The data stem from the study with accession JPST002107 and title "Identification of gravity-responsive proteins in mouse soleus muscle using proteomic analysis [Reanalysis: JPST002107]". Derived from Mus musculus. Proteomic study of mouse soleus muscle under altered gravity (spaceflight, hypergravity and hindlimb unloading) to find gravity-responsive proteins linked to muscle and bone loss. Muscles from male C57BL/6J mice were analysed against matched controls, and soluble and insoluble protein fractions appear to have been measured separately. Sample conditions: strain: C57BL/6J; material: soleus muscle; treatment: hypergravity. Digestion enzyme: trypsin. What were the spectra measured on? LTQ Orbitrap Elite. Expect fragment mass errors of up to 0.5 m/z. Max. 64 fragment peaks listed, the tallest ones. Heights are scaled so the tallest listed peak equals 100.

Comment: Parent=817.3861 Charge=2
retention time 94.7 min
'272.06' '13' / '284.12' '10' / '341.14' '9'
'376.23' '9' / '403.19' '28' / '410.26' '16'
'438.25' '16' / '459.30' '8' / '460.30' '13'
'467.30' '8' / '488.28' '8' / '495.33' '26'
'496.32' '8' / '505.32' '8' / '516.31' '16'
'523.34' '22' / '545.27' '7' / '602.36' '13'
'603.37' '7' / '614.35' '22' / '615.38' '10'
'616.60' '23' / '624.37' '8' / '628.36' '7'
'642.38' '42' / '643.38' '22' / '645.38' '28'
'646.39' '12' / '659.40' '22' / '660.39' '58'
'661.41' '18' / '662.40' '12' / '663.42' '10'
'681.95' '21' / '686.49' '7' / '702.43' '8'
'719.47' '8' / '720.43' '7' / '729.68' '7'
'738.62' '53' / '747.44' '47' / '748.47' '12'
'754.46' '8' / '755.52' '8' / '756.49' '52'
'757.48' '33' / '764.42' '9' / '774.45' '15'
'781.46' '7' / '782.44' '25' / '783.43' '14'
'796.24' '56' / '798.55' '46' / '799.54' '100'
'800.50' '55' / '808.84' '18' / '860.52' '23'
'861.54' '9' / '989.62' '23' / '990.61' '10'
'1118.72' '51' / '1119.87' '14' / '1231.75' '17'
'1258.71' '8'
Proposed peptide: [Carbamyl]-DIMIEELSHFSNR
Probability correct: 75%
Matched peaks:
ion	m/z
y(5)	660.39
y(12)²⁺	738.62
b(6)-H2O	756.49
y(9)	1118.72
y(6)	747.44
y(5)-H2O	642.38
b(6)-H2O M+1	757.48
b(3)	403.19
b(5)	645.38
y(8)²⁺	495.33
y(10)²⁺	616.60
y(7)	860.52
y(8)	989.62
y(4)	523.34
y(11)²⁺	681.95
y(5) M+1	661.41
y(10)	1231.75
b(4)	516.31
b(6)	774.45
y(9) M+1	1119.87
b(2)	272.06
y(6) M+1	748.47
b(5) M+1	646.39
y(8) M+1	990.61
y(3)	376.23
y(7) M+1	861.54
b(10)	1258.71
y(4)-H2O	505.32
a(4)	488.28
y(12)-H2O²⁺	729.68
b(5)-NH3	628.36